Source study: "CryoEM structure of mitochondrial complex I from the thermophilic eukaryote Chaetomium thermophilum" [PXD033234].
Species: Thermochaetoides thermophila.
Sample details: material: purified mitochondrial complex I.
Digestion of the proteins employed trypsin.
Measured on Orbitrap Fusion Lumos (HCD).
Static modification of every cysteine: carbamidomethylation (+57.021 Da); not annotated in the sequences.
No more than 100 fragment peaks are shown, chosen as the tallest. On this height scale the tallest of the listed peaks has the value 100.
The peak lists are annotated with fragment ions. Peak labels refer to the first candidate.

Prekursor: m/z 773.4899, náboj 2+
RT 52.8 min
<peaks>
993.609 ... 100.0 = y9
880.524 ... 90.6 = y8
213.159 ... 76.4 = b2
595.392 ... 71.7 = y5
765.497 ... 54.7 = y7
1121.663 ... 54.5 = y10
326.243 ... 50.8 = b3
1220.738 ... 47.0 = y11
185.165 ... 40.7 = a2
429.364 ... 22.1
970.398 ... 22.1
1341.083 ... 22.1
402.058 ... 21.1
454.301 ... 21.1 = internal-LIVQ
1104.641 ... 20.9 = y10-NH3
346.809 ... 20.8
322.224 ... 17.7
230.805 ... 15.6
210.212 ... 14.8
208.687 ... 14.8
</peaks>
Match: VLIVQLN(+0.98)GLPPLIR
Confidence: very strong, 99%
Lower-ranked matches: nothing close
Modified residues: deamidation on N7
Formula: C73H128N18O18
Precursor error: -0.1 ppm
Share of listed intensity explained: 79%
Bond coverage: 7 of 13
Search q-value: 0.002
Measured neutral mass: 1544.965 Da
Order not shown by the fragments: V1-L2, G8-L9, P10-R14